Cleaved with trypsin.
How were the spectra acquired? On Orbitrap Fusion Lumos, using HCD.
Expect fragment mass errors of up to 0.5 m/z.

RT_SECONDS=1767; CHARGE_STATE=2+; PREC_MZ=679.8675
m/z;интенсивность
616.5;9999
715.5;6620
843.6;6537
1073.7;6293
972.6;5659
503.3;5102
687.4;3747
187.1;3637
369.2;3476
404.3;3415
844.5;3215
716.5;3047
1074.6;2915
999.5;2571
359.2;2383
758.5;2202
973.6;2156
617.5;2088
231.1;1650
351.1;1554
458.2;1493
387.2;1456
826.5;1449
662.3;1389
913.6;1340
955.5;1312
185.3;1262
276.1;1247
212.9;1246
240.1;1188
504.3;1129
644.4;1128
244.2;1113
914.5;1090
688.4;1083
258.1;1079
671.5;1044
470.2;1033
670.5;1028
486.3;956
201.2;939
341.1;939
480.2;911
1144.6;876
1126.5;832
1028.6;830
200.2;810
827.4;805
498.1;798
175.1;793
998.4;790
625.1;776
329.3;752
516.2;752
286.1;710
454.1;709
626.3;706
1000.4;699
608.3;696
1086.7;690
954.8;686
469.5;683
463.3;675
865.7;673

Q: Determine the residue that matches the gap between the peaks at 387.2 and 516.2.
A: A gap of 129.0 fits glutamate (E), residue mass 129.0.

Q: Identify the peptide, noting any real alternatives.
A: EGVTEQVIVQTR - very strong

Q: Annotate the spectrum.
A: 175.1 -> y1, 187.1 -> b2, 276.1 -> y2, 286.1 -> b3, 359.2 -> a4, 369.2 -> b4-H2O, 387.2 -> b4, 404.3 -> y3, 486.3 -> y4-NH3, 503.3 -> y4, 504.3 -> y4 isotope, 516.2 -> b5, 616.5 -> y5, 617.5 -> y5 isotope, 644.4 -> b6, 715.5 -> y6, 716.5 -> y6 isotope, 826.5 -> y7-NH3, 827.4 -> y7-NH3 isotope, 843.6 -> y7, 844.5 -> y7 isotope, 955.5 -> b9, 972.6 -> y8, 973.6 -> y8 isotope, 1073.7 -> y9, 1074.6 -> y9 isotope

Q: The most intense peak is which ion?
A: The ion observed at m/z 616.5 is y5. It represents the last 5 residues (IVQTR), charge 1+.

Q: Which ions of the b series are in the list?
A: b2, b3, b4, b5, b6 and b9.

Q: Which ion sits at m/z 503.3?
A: mz=503.3; ion=y4; description=the last 4 residues (VQTR), charge 1+

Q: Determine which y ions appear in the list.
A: y1, y2, y3, y4, y5, y6, y7, y8 and y9.